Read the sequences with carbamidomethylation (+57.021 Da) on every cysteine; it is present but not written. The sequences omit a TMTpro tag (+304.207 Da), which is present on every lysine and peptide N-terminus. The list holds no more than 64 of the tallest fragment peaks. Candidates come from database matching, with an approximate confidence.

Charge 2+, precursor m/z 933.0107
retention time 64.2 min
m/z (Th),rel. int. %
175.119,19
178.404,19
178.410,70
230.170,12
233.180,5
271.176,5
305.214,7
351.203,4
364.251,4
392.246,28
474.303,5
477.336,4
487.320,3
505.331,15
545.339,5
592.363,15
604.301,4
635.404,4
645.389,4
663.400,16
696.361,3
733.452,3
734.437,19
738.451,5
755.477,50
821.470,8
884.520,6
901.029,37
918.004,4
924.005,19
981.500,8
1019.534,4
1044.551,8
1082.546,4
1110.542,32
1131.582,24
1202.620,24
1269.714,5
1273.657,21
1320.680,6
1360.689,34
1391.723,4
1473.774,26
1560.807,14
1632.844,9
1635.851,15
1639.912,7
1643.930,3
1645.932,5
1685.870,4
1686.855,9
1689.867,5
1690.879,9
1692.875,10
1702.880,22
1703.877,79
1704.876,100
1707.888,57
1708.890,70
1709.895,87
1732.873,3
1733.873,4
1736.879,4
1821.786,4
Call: SLSAASCEPLASVLR [secure]
Mods: only the fixed ones
Chemical formula: C73[13C]7H138N20[15N]2O26S
Calculated mass: 1864.0049 Da
Precursor mass error: +1.0 ppm
Cleavages seen: 11 of 14
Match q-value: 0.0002
Protein: Ribonuclease inhibitor (RNH1, P13489)
Peptide ends: one end was not made by the enzyme
Order not shown by the fragments: P9-L10, S12-L14
What each peak is:
175.119  y1
474.303  y4
545.339  y5
755.477  y7
884.520  y8
1044.551  y9
1131.582  y10
1202.620  y11
1273.657  y12
1360.689  y13
1473.774  y14
392.246  b1
505.331  b2
592.363  b3
663.400  b4
734.437  b5
821.470  b6
981.500  b7
1110.542  b8
1320.680  b10
1391.723  b11
271.176  y2-NH3
738.451  y7-NH3
487.320  b2-H2O
645.389  b4-H2O
364.251  a1
477.336  a2
635.404  a4
1082.546  a8
924.005  precursor-H2O++
305.214  tag ion

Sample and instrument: The sample analysed here came from Homo sapiens. The sample: strain: HCT116; material: cell lysate; extract: soluble fraction after 48-58 °C heat gradient; multiplexed treatments: water control, O-acetyl-ADP-ribose, ADP-ribose, nicotinamide, NAD, AMP (1 mM each). The digesting enzyme was trypsin. Instrument used: Orbitrap Fusion Lumos. Fragmentation used: HCD.